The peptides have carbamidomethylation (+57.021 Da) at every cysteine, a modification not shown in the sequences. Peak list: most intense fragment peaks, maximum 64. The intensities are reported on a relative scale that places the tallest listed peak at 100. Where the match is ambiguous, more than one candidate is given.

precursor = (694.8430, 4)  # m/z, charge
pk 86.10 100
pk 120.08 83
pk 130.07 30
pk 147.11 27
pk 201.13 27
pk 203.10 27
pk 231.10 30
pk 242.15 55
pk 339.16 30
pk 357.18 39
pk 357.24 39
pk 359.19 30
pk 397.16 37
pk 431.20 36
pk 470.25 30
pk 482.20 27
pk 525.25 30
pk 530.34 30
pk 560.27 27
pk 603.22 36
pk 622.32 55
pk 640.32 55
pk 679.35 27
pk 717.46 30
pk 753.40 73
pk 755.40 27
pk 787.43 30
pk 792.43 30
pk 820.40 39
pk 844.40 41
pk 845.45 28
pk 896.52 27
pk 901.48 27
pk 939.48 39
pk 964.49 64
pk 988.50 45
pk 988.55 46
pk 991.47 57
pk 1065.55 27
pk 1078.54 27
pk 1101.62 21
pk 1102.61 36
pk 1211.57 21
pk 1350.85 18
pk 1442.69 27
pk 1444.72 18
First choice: KIDLDSDGFLTESELSSWIQMSFK (90%)
Modifications: none; Formula: C124H190N28O42S; Theoretical neutral mass: 2775.3313 Da; Share of listed intensity explained: 31%; Bond coverage: 7 of 23; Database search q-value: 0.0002; From protein: Reticulocalbin-2 (RCN2, Q14257); Position in protein: 72-95; Organism: Homo sapiens; Observed mass: 2775.343 Da
Labelled peaks:
| m/z | ion |
|---|---|
| 86.10 | L/I immonium |
| 120.08 | F immonium |
| 147.11 | y(1) |
| 470.25 | y(7)^2 |
| 640.32 | y(5) |
| 753.40 | y(6) |
| 844.40 | b(8) |
| 939.48 | y(7) |
| 991.47 | b(9) |
| 1442.69 | y(12) |

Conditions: Species of origin: Homo sapiens. Sample details: material: induced pluripotent stem cells; strain: 32R1-P32. Protein cleavage by trypsin. Mass spectrometer: TripleTOF 5600.